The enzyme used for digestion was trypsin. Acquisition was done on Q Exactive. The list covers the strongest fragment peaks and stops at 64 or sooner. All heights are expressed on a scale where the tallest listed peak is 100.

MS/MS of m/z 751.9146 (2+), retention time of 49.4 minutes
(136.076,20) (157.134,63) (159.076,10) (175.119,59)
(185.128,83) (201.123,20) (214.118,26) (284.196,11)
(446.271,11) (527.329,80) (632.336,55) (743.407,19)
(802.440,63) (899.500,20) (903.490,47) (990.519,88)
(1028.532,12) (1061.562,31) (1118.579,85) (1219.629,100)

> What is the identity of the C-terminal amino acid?
Arginine, written R.

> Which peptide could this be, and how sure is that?
ALVTGASTGIGEATVR (secure, 99%)

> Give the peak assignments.
157.134 = a2, 159.076 = int TG, 175.119 = y1, 185.128 = b2, 201.123 = int VT, 284.196 = b3, 446.271 = y4, 632.336 = y6, 802.440 = y8, 903.490 = y9, 990.519 = y10, 1061.562 = y11, 1118.579 = y12, 1219.629 = y13

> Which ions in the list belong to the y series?
y1, y4, y6, y8, y9, y10, y11, y12 and y13.

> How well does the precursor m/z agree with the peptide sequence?
Using the theoretical m/z of 751.9123, one obtains an error of +3.1 ppm.

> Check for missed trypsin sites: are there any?
None were missed.

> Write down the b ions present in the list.
b2 and b3.